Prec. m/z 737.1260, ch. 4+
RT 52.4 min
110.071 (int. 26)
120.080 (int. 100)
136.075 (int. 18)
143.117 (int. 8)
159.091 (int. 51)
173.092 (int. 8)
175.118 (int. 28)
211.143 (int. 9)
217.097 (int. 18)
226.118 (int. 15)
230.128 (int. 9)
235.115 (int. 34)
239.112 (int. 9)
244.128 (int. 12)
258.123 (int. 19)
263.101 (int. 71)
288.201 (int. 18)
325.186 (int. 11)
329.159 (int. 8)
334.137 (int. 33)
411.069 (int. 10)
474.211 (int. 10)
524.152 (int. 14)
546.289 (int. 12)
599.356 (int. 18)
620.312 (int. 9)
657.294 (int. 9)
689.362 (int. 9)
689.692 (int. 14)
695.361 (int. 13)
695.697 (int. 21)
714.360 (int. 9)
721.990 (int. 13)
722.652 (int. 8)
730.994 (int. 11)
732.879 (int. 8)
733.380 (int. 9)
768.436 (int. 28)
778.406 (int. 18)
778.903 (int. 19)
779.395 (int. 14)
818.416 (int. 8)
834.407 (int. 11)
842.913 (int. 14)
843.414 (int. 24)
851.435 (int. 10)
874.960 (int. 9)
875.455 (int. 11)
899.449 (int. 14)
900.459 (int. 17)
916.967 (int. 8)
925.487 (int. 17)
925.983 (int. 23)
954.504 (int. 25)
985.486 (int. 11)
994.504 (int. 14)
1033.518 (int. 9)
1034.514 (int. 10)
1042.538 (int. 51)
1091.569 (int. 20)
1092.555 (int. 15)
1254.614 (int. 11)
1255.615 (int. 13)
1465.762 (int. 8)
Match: FDAWAATVPHTIGNPLYHWTHLELR
Confidence in the match: 99%
Runners-up: none close
Molecular formula: C139H197N37O35
Monoisotopic mass: 2944.4773 Da
Intensity explained: 69%
Cleavages seen: 13 of 24
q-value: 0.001
Neutral mass: 2944.475 Da
Marked peaks: 175.118: y1+ +R; 288.201: y2+ +L; 768.436: y6+; 954.504: y7+ +W; 1091.569: y8+ +H; 546.289: y8++; 1254.614: y9+ +Y; 732.879: y11++ +PL; 818.416: y13++ +GN; 874.960: y14++ +I; 925.487: y15++ +T; 1042.538: y17++ +PH; 695.361: y17+++; 263.101: b2+ +FD; 334.137: b3+ +A; 325.186: y5-H2O++; 916.967: y15-NH3++; 985.486: y16-NH3++; 173.092: int(AT); 211.143: int(PL); 226.118: int(AAT-H2O); 230.128: int(AW-CO); 235.115: int(PH); 239.112: int(HT); 244.128: int(AAT); 258.123: int(AW); 329.159: int(AWA); 620.312: int(PHTIGN); 110.071: imm(H); 120.080: imm(F); 136.075: imm(Y); 159.091: imm(W); 695.697: y17+++ M+1; 733.380: y11++ M+1; 875.455: y14++ M+1; 925.983: y15++ M+1; 1255.615: y9+ M+1

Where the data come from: Enzyme used for proteolysis: trypsin. Tandem mass spectra were obtained on Q Exactive HF-X.